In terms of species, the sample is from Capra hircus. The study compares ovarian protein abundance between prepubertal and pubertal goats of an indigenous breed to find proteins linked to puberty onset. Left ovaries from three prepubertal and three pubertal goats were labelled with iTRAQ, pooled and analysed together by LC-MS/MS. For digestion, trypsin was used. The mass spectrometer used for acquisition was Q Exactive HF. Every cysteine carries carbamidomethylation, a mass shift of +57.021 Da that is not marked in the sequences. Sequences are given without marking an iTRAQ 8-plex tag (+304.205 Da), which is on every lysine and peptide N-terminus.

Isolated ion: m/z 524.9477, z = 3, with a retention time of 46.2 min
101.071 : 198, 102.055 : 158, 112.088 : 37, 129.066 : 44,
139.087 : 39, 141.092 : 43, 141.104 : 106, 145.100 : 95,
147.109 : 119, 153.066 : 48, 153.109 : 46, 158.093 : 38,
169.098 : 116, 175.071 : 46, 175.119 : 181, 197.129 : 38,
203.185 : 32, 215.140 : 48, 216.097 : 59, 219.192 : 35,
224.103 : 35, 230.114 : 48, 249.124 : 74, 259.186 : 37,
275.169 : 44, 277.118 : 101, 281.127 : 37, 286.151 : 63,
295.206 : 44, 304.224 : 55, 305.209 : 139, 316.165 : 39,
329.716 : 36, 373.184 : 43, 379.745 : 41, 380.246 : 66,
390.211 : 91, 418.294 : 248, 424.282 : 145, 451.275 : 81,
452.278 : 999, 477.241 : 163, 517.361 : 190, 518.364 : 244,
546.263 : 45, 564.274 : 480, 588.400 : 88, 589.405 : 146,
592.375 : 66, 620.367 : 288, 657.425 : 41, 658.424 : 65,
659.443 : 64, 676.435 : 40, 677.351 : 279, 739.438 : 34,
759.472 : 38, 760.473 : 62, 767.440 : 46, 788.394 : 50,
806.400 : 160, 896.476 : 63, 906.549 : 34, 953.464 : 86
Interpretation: FPAFELSSSQR
Estimated confidence: 99%
Modifications: only the fixed ones
Formula: C64[13C]7H109N18[15N]O21
Theoretical neutral mass: 1571.8251 Da
Mass error: -2.4 ppm
Intensity explained: 61%
Bonds covered: 8 of 10
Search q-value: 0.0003
Annotation: [(452.278, "b1"), (564.274, "y5"), (620.367, "b3"), (677.351, "y6"), (101.071, "imm(Q)"), (175.119, "y1"), (477.241, "y4"), (806.400, "y7"), (102.055, "imm(E)"), (424.282, "a1"), (169.098, "internal-PA"), (277.118, "internal-FE"), (390.211, "y3"), (953.464, "y8"), (249.124, "internal-FE-CO"), (592.375, "a3"), (286.151, "y2-NH3"), (896.476, "b5"), (216.097, "internal-SQ"), (788.394, "y7-H2O"), (767.440, "b4"), (175.071, "internal-SS"), (546.263, "y5-H2O"), (373.184, "y3-NH3"), (316.165, "internal-PAF"), (158.093, "y1-NH3"), (112.088, "imm(R-NH3)"), (739.438, "a4")]